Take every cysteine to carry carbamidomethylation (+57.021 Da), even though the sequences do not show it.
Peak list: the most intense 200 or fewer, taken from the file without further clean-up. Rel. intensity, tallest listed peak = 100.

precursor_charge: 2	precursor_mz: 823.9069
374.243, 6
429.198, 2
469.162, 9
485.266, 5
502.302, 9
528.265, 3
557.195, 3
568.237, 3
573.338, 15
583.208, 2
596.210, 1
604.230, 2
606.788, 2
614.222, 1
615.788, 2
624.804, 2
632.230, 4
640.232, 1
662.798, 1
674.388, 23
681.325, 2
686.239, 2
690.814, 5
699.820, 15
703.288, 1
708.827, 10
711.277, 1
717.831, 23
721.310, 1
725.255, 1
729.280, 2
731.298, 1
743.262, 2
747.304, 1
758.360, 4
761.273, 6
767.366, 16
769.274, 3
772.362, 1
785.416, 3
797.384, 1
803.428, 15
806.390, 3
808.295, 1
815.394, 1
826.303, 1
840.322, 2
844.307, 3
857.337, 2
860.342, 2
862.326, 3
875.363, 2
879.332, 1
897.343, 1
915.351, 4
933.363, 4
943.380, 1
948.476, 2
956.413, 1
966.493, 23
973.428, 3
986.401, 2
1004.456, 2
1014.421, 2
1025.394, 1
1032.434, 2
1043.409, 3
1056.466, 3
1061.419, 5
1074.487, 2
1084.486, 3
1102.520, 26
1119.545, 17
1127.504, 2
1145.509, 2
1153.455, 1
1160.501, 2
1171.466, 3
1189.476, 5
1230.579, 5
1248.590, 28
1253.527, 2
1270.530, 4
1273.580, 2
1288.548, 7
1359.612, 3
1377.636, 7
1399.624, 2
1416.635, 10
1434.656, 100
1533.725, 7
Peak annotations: 1434.656 y12; 1248.590 y10; 1102.520 y9-NH3; 717.831 y12++; 674.388 y6; 966.493 y8; 1119.545 y9; 767.366 y13++; 573.338 y5; 803.428 y7; 1416.635 y12-H2O; 708.827 y12-H2O++; 502.302 y4; 1533.725 y13; 1377.636 y11; 374.243 y3; 1230.579 y10-H2O; 485.266 y4-NH3; 758.360 y13-H2O++; 973.428 b8; 785.416 y7-H2O; 1359.612 y11-H2O; 528.265 b5; 1056.466 b9-H2O; 1273.580 b11; 1145.509 b10; 948.476 y8-H2O; 1074.487 b9; 615.788 y10-H2O++; 681.325 b6; 1127.504 b10-H2O; 624.804 y10++; 815.394 precursor-NH3++
Likeliest peptide: IVGEEH(ox)YETAQQVK
Estimated probability: 90%
Runners-up: none
Mods: oxidation on H6; Monoisotopic mass: 1645.7948 Da; Precursor mass error: +2.7 ppm; Cleavages seen: 11 of 13; Protein: ATP synthase subunit beta, chloroplastic (atpB, P19366); Order taken from the database: Q12-K14

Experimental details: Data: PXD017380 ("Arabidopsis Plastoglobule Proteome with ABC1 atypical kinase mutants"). Derived from Arabidopsis thaliana. The protein sample was treated with trypsin for digestion. The peptides were measured on Q Exactive.